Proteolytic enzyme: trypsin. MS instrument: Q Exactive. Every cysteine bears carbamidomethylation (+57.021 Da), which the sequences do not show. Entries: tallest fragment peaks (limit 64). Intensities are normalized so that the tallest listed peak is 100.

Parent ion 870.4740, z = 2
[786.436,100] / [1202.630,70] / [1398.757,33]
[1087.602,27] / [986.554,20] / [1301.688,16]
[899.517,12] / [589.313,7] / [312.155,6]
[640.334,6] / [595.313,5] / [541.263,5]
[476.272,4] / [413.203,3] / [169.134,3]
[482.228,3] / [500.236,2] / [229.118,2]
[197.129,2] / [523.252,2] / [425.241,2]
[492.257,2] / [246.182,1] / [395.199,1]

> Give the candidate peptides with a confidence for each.
LDLPVN[Deamidated]TSIPNVTEVK
Probability correct: 0.99

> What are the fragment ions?
y2 246.182; y4 476.272; y7 786.436; y8 899.517; y9 986.554; y10 1087.602; y11 1202.630; y12 1301.688; y13 1398.757; b2 229.118; PV-CO internal 169.134; PV internal 197.129; PVN[Deamidated] internal 312.155; PVN[Deamidated]T internal 413.203; DLPV internal 425.241; PVN[Deamidated]TS internal 500.236; PNVTE internal 541.263; PNVTEV internal 640.334

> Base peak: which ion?
The peak at m/z 786.436 comes from y7, that is, the last 7 residues (PNVTEVK), charge 1+.

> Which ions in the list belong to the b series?
b2.